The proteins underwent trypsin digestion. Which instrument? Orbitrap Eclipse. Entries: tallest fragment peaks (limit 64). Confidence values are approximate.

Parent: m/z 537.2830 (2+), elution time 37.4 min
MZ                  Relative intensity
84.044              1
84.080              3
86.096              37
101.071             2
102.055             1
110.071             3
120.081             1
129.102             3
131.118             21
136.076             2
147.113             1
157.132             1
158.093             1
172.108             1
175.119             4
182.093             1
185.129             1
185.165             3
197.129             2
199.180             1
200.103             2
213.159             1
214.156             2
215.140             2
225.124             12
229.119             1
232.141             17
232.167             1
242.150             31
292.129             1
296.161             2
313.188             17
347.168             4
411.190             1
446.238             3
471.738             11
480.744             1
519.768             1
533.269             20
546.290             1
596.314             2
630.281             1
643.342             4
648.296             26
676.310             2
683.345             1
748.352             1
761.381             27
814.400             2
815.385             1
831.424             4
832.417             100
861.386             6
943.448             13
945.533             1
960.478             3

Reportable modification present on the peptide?
No modifications to list.

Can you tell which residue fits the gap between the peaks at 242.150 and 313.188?
The two peaks differ by 71.038; this matches alanine (A), residue mass 71.037.

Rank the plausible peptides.
  LQALDSVDGR, very high

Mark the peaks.
84.044	Imm-Q-NH3
86.096	Imm-L/I
101.071	Imm-Q
157.132	int AL-CO
158.093	y1-NH3
172.108	int QA-CO
175.119	y1
185.129	int AL
200.103	int QA
214.156	a2
225.124	b2-NH3
229.119	int LD
232.141	y2
242.150	b2
296.161	b3-NH3
313.188	b3
347.168	y3
446.238	y4
471.738	y9-H2O(2+)
480.744	y9(2+)
533.269	y5
630.281	y6-H2O
648.296	y6
761.381	y7
814.400	y8-H2O
815.385	y8-NH3
832.417	y8
943.448	y9-NH3
960.478	y9

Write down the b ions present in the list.
b2 and b3.

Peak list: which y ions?
y1, y2, y3, y4, y5, y6, y7, y8 and y9.

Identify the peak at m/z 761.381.
m/z 761.381 is identified as y7, representing the last 7 residues (LDSVDGR), charge 1+.

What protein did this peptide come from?
S15 sporozoite-expressed protein (TGME49_202390, S8F9B5), residues 60 to 69.